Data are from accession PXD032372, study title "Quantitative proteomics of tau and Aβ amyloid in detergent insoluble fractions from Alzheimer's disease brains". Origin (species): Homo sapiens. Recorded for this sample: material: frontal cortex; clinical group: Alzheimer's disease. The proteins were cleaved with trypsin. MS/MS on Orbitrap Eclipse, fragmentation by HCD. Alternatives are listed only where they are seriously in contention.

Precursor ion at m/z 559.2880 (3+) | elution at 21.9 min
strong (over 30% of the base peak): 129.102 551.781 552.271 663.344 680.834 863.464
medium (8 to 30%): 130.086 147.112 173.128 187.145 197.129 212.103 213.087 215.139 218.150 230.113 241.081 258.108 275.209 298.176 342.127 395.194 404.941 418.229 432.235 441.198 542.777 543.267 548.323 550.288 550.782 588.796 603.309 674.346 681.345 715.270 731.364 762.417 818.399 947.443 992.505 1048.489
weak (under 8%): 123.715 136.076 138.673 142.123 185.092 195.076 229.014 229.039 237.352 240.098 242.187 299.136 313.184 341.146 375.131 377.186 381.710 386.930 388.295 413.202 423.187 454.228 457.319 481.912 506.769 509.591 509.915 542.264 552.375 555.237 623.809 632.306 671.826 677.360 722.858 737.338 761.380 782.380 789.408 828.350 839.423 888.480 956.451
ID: LTTPSKTEGSAGQAEAK (confident, 99%)
Calculated mass: 1674.8424 Da
Error: -0.2 ppm
Protein match: Arf-GAP with GTPase, ANK repeat and PH domain-containing protein 2 (AGAP2, Q99490)
Species: Homo sapiens
Precursor neutral mass: 1674.842 Da
Annotation: 129.10 -> y1-H2O, 130.09 -> y1-NH3, 147.11 -> y1, 187.15 -> a2, 197.13 -> b2-H2O, 215.14 -> b2, 218.15 -> y2, 298.18 -> b3-H2O, 313.18 -> int PSK, 418.23 -> y4, 454.23 -> y14+++, 588.80 -> y12++, 603.31 -> y6, 632.31 -> y13++, 671.83 -> y14-H2O++, 674.35 -> y7, 680.83 -> y14++, 731.36 -> y15++, 761.38 -> y8, 818.40 -> y9, 947.44 -> y10, 1048.49 -> y11